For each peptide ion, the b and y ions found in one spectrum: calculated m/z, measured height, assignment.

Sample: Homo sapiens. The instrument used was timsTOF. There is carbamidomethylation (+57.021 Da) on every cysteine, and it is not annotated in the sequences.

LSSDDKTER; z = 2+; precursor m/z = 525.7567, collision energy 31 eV
533.3042 71 y4
648.3311 100 y5
763.3581 38 y6
850.3901 61 y7
937.4221 68 y8

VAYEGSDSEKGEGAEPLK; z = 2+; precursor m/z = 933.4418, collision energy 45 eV
334.1761 99 b3
357.2496 59 y3
463.2187 83 b4
557.3293 62 y5
614.3508 70 y6
722.2991 21 b7
928.5098 34 y9
1066.4688 100 b10
1123.4902 49 b11
1403.6649 83 y14
1509.6340 50 b15

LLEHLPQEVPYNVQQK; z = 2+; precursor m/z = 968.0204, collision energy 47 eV
493.2769 75 b4
606.3610 100 b5
831.4723 27 b7
876.4574 25 y7
960.5149 42 b8
975.5258 41 y8
1059.5834 31 b9
1319.6995 19 b11
1329.6797 48 y11

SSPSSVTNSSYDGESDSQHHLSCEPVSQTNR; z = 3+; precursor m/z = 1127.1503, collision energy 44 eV
446.1881 55 b5
518.2681 94 y4
646.3043 63 b7
934.4113 58 b10
1097.4746 23 b11
1141.9882 47 y20^2+
1223.5199 30 y21^2+
1418.0972 100 y25^2+
1467.6313 94 y26^2+

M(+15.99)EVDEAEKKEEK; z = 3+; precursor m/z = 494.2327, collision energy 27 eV
405.1980 67 y3
431.2375 86 y7^2+
533.2930 69 y4
553.2722 100 y9^2+
602.8064 50 y10^2+
661.3879 52 y5
667.3277 79 y11^2+
790.4305 67 y6
861.4677 44 y7

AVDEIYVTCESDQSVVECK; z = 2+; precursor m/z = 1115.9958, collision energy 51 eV
307.1435 60 y2
415.1823 100 b4
528.2664 54 b5
535.2545 46 y4
691.3297 60 b6
721.3549 60 y6
790.3981 32 b7
1340.5457 9 y11

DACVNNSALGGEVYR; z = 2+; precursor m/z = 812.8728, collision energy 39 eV
338.1823 39 y2
347.1020 66 b3
437.2507 37 y3
446.1704 49 b4
560.2133 28 b5
566.2933 34 y4
623.3148 27 y5
674.2562 12 b6
680.3362 100 y6
761.2883 39 b7
793.4203 34 y7
864.4574 38 y8
951.4894 31 y9
1002.4309 25 b10
1065.5323 21 y10
1179.5753 24 y11
1188.4950 21 b12
1278.6437 7 y12

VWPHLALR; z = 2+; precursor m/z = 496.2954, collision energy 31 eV
286.1550 19 b2
288.2030 11 y2
359.2401 32 y3
472.3242 28 y4
609.3831 14 y5
633.3508 20 b5
706.4359 100 y6
892.5152 7 y7

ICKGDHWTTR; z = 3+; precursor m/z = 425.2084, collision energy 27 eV
350.6799 36 y5^2+
377.2143 48 y3
408.1934 30 y6^2+
500.7516 14 y8^2+
563.2936 100 y4
574.2654 21 b5
580.7669 43 y9^2+
700.3525 18 y5
711.3243 26 b6
815.3795 29 y6
872.4009 47 y7
1000.4959 14 y8

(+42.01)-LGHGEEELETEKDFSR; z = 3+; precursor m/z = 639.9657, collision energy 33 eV
409.2194 75 y3
441.7194 61 y7^2+
506.2407 39 y8^2+
518.7327 39 b9^2+
524.2463 71 y4
562.7828 53 y9^2+
627.3041 6 y10^2+
652.3413 84 y5
781.3839 100 y6
784.8574 77 y13^2+
794.3315 41 b7
853.3868 27 y14^2+
882.4316 57 y7
907.4156 12 b8
1011.4742 41 y8
1124.5582 44 y9
1266.5485 16 b11

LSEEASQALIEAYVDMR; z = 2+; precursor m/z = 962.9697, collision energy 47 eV
421.1864 100 y3
459.2086 27 b4
520.2548 21 y4
530.2457 24 b5
617.2777 26 b6
683.3181 62 y5
745.3363 43 b7
754.3552 39 y6
816.3734 19 b8
883.3978 33 y7
929.4575 25 b9
996.4819 16 y8
1042.5415 24 b10
1109.5659 6 y9
1180.6030 13 y10
1308.6616 5 y11
1466.7308 16 y13